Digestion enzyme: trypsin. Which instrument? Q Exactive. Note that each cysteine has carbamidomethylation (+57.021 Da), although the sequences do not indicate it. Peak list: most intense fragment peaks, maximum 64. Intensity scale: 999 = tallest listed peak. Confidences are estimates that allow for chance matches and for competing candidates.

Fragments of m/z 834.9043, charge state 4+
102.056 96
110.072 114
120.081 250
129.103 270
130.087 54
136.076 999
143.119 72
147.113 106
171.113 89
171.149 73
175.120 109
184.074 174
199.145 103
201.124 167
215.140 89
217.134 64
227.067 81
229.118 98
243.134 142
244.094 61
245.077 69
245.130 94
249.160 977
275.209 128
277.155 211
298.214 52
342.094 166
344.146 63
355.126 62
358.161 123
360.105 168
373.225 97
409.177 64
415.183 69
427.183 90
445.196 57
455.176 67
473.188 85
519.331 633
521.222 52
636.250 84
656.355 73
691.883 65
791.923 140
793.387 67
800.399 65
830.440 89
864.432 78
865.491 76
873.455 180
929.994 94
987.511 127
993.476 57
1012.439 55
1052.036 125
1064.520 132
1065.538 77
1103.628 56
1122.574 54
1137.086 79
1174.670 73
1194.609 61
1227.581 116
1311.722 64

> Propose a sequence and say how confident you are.
YIEDDLEADGLEDLYAEAHAAIREDPFKK (0.99)

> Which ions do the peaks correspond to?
{"y1": 147.113, "y2": 275.209, "y4": 519.331, "y9": 1103.628, "y10": 1174.670, "y11": 1311.722, "y11(2+)": 656.355, "y12(2+)": 691.883, "y14(2+)": 791.923, "y15(2+)": 873.455, "y16(2+)": 929.994, "y17(2+)": 987.511, "y18(2+)": 1052.036, "y20(2+)": 1137.086, "y21(2+)": 1194.609, "b2": 277.155, "b4": 521.222, "b5": 636.250, "y1-H2O": 129.103, "y1-NH3": 130.087, "a2": 249.160, "GL-CO internal": 143.119, "GL internal": 171.113, "DL-CO internal": 201.124, "IE-CO internal": 215.140, "PF-CO internal": 217.134, "ED-H2O internal": 227.067, "DL internal": 229.118, "IE internal": 243.134, "ADG internal": 244.094, "ED internal": 245.077, "PF internal": 245.130, "EDD-H2O internal": 342.094, "DDL internal": 344.146, "IED internal": 358.161, "EDD internal": 360.105, "PFK internal": 373.225, "DGLE internal": 415.183, "IEDD internal": 473.188, "imm E": 102.056, "imm H": 110.072, "imm F": 120.081, "imm Y": 136.076}

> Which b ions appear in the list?
b2, b4 and b5.

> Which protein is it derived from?
Large ribosomal subunit protein uL18 (rpl-5, O59953), residues 229 to 257.

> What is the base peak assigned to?
That peak, m/z 136.076, is imm Y: the immonium ion of tyrosine.